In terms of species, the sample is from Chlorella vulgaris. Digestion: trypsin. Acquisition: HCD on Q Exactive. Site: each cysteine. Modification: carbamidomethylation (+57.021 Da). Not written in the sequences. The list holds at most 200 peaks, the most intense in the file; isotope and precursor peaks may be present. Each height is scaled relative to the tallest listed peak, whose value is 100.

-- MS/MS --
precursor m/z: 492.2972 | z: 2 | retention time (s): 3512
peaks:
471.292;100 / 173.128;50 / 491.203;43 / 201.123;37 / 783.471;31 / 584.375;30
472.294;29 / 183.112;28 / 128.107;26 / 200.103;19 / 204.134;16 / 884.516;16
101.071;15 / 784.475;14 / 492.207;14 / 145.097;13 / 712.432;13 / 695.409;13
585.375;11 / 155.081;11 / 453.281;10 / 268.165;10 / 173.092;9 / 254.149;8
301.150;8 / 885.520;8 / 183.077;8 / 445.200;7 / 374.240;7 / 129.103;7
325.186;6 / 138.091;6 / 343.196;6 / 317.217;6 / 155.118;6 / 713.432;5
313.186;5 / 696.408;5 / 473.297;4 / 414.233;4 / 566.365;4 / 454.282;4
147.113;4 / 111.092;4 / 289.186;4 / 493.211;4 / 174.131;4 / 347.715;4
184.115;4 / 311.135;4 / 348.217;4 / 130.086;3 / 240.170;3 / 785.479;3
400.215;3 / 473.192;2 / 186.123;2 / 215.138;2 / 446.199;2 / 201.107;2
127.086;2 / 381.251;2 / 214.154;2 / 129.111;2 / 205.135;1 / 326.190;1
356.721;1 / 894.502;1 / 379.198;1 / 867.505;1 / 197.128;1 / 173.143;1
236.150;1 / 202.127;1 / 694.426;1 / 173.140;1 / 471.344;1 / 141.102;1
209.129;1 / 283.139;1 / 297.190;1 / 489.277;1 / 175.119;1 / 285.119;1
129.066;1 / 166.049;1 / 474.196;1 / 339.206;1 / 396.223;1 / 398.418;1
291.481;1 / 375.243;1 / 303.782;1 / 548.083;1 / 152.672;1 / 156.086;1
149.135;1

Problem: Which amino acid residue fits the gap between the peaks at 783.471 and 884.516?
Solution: That is a gap of 101.045, so it matches threonine (T) (residue mass 101.048).

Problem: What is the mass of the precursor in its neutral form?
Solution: 982.580 Da, from (m/z − 1.00728) × 2.

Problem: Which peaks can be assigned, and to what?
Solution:
  101.071 Imm-Q
  127.086 internal-PG-CO
  129.103 y1-H2O
  130.086 y1-NH3
  145.097 internal-TA-CO
  147.113 y1
  155.081 internal-PG
  156.086 internal-PG M+1
  173.092 internal-TA
  173.128 a2
  174.131 a2 M+1
  183.112 b2-H2O
  184.115 b2-H2O M+1
  186.123 y2-H2O
  200.103 internal-AQ
  201.107 internal-AQ M+1
  201.123 b2
  202.127 b2 M+1
  204.134 y2
  205.135 y2 M+1
  236.150 y5^2
  254.149 b3-H2O
  268.165 internal-LPG
  283.139 internal-TAQ-H2O
  301.150 internal-TAQ
  313.186 internal-AQL
  317.217 y3
  325.186 internal-PGLG
  326.190 internal-PGLG M+1
  356.721 y7^2
  374.240 y4
  375.243 y4 M+1
  381.251 internal-LPGL
  396.223 internal-QLPG
  400.215 b4
  414.233 internal-TAQL
  471.292 y5
  472.294 y5 M+1
  473.297 y5 M+2
  584.375 y6
  585.375 y6 M+1
  695.409 y7-NH3
  696.408 y7-NH3 M+1
  712.432 y7
  713.432 y7 M+1
  783.471 y8
  784.475 y8 M+1
  785.479 y8 M+2
  884.516 y9
  885.520 y9 M+1

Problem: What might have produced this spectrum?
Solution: VTAQLPGLGK
Probability: 99%

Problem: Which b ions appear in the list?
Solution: b2 and b4.

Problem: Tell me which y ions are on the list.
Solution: y1, y2, y3, y4, y5, y6, y7, y8 and y9.

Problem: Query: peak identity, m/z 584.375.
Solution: Ion: y6. m/z: 584.375. Corresponds to the last 6 residues (LPGLGK), charge 1+.

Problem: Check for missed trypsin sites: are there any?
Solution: No.